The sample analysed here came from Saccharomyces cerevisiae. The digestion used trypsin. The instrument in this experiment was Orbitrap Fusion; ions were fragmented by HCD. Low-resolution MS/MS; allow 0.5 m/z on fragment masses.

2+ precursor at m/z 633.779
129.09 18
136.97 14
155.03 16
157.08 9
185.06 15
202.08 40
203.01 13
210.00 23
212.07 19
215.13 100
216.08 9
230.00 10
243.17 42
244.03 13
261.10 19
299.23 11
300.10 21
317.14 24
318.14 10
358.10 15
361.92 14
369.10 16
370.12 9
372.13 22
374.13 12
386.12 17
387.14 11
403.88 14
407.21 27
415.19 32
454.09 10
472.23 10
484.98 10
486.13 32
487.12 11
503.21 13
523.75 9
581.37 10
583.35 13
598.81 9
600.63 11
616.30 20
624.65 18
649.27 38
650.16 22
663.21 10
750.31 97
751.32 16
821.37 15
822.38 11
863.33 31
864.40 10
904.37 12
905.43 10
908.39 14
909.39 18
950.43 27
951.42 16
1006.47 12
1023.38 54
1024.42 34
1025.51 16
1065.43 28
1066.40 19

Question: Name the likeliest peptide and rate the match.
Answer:
1. SNDSLTYNC[+57.0215]GK[+8.0142] (confidence 99%)

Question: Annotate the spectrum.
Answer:
155.03: y1
212.07: y2
372.13: y3
486.13: y4
649.27: y5
750.31: y6
863.33: y7
950.43: y8
1065.43: y9
202.08: b2
317.14: b3
185.06: b2-NH3
300.10: b3-NH3
386.12: b4-H2O
624.65: precursor-H2O++
487.12: y4 isotope
751.32: y6 isotope
864.40: y7 isotope
951.42: y8 isotope
1066.40: y9 isotope

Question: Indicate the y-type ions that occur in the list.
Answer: y1, y2, y3, y4, y5, y6, y7, y8 and y9.

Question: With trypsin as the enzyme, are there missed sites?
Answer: No, none.

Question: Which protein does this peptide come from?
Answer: mRNA-decapping enzyme subunit 1 (DCP1, Q12517), residues 120 to 130.

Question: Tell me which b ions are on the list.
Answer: b2 and b3.